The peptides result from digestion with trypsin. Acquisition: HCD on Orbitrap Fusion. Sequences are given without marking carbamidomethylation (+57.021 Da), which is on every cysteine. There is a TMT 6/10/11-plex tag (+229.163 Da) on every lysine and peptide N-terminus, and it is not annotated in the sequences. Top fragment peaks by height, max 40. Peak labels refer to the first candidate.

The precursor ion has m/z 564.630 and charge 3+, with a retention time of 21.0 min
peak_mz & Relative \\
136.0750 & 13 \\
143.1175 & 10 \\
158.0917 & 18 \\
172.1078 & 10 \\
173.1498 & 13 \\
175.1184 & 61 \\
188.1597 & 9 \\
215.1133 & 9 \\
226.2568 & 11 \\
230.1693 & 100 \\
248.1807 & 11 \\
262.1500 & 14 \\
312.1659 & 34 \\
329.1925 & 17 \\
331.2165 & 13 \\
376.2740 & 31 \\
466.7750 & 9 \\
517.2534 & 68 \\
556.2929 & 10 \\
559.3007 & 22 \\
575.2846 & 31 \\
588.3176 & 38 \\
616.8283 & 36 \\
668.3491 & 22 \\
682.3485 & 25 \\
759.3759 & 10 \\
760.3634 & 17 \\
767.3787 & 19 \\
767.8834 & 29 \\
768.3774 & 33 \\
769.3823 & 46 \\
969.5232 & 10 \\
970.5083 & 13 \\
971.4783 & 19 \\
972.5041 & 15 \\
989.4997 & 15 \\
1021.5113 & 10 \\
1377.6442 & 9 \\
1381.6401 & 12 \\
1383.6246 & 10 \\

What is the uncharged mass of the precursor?
From (m/z − 1.00728) × 3 we get 1690.868 Da.

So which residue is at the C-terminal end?
Arginine, symbol R.

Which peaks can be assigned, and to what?
y1 +R (175.1184) | y3 +PG (329.1925) | y5 +GM (517.2534) | y8^2 +KQD (559.3007) | b1 +T (331.2165) | b3 +ED (575.2846) | b4^2 +K (466.7750) | b6^2 +QD (588.3176) | b7^2 +G (616.8283) | b8^2 +M (682.3485) | y1-NH3 (158.0917) | y2-NH3 (215.1133) | y3-NH3 (312.1659) | whole tag (230.1693)

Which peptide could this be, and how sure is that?
TEDKQDGMPGR (confidence 0.99)

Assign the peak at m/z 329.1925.
m/z 329.1925 represents y3, namely the last 3 residues (PGR), charge 1+.

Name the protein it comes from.
Poly [ADP-ribose] polymerase 2 (PARP2, Q9UGN5), residues 62 to 72.

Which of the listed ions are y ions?
y1, y3, y5 and y8.